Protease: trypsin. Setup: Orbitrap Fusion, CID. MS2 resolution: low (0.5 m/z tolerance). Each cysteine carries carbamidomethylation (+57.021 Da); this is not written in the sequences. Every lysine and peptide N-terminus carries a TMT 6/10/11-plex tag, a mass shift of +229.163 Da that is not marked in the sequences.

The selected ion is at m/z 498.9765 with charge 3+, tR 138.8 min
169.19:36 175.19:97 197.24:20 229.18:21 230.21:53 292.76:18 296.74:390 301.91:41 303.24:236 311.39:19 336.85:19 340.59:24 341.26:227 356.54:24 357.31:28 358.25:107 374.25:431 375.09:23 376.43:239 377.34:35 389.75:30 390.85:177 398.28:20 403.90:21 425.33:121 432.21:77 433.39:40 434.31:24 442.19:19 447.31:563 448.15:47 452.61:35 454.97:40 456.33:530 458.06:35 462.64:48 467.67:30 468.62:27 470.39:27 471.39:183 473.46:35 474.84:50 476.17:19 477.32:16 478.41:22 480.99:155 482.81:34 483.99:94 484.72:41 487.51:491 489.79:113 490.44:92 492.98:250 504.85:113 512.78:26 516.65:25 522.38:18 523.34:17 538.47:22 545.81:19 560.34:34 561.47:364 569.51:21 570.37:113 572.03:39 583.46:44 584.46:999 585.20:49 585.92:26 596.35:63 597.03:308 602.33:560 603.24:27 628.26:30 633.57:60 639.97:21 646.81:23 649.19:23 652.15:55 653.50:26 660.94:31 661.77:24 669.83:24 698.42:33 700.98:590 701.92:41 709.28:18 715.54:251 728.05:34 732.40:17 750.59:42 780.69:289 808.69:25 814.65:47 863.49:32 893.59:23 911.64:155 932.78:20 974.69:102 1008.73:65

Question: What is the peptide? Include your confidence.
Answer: AAVLPVLDLAQR, secure

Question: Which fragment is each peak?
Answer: 175.19: y1 | 303.24: y2 | 341.26: b5(2+) | 358.25: y6(2+) | 374.25: y3 | 375.09: y3+i | 390.85: b6(2+) | 447.31: b7(2+) | 456.33: y8(2+) | 471.39: b3 | 487.51: y4 | 492.98: precursor-18(3+) | 504.85: b8(2+) | 561.47: b9(2+) | 584.46: b4 | 597.03: b10(2+) | 602.33: y5 | 603.24: y5+i | 715.54: y6 | 780.69: b6 | 814.65: y7 | 911.64: y8 | 1008.73: b8

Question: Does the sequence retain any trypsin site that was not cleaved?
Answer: None present.

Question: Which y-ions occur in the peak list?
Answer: y1, y2, y3, y4, y5, y6, y7 and y8.

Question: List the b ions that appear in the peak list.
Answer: b3, b4, b5, b6, b7, b8, b9 and b10.

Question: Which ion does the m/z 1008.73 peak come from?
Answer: What appears at m/z 1008.73 is b8, namely the first 8 residues (AAVLPVLD), charge 1+.